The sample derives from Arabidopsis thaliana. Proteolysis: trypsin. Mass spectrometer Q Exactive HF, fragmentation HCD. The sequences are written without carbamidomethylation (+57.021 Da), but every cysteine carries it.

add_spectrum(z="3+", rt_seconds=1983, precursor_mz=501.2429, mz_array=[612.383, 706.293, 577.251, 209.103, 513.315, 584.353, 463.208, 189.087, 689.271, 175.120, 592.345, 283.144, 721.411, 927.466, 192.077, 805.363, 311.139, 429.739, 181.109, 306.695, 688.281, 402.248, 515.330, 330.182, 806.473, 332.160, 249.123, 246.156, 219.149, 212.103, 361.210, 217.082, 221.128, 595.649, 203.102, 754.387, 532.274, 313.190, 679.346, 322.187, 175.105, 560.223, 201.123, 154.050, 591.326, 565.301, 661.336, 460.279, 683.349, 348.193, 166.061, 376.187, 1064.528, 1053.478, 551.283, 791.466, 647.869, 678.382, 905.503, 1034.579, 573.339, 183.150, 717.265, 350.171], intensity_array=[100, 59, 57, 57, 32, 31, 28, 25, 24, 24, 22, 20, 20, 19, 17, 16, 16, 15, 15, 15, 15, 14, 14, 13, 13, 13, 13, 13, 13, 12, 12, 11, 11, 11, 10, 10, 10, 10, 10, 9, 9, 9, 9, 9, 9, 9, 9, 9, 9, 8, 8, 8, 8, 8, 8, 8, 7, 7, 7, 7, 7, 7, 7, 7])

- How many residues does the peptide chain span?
  13 residues long.

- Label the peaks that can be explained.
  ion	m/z
y1 +R	175.120
y2 +A	246.156
y4 +GC	463.208
y5 +N	577.251
y6 +E	706.293
y7 +V	805.363
y9 +TF	1053.478
b2 +TT	203.102
b3 +F	350.171
y5-NH3	560.223
y6-H2O	688.281
y6-NH3	689.271
b3-H2O	332.160
b5-H2O	532.274
b6-H2O	679.346
int(TFV-H2O)	330.182
int(TFV)	348.193
int(FVE)	376.187

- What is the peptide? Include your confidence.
  TTFVTFVENGCAR [very strong, 99%]
Apparently also in the isolation window: AHLFDLGHPLLNR, charge 3, m/z 501.61; its peaks: b2 209.103, b3 322.187, y3 402.248, y4 515.330, y5 612.383, b7 754.387, y9 1034.579